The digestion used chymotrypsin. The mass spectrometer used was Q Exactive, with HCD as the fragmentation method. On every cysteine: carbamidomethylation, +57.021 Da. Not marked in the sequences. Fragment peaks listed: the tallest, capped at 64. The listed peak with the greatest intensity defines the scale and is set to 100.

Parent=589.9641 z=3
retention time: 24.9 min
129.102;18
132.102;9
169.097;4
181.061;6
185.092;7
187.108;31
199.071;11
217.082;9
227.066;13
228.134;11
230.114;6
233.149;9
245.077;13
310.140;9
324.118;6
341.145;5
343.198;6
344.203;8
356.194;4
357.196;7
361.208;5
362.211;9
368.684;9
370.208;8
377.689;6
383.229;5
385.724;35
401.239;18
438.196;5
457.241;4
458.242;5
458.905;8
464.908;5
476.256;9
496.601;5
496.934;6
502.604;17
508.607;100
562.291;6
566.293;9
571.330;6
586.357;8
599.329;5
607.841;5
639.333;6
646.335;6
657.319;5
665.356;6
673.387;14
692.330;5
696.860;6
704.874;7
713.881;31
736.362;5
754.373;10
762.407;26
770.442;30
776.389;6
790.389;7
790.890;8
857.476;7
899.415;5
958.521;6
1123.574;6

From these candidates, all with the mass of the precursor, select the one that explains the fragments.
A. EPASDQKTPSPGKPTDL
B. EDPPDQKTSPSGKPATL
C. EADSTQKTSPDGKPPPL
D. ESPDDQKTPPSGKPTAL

B; EDPPDQKTSPSGKPATL.

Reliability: almost certain
Identified fragments: [(132.102, "y1"), (217.082, "a2"), (227.066, "b2-H2O"), (233.149, "y2"), (245.077, "b2"), (310.140, "DPP internal"), (324.118, "b3-H2O"), (341.145, "PDQ internal"), (370.208, "PSGK internal"), (383.229, "y4-H2O"), (385.724, "y8(2+)"), (401.239, "y4"), (438.196, "PPDQ internal"), (476.256, "y14(3+)"), (508.607, "y15(3+)"), (566.293, "PPDQK internal"), (586.357, "y6"), (599.329, "y12-NH3(2+)"), (607.841, "y12(2+)"), (657.319, "PDQKTS internal"), (665.356, "y13(2+)"), (673.387, "y7"), (704.874, "y14-H2O(2+)"), (713.881, "y14(2+)"), (762.407, "y15(2+)"), (770.442, "y8"), (857.476, "y9"), (958.521, "y10")]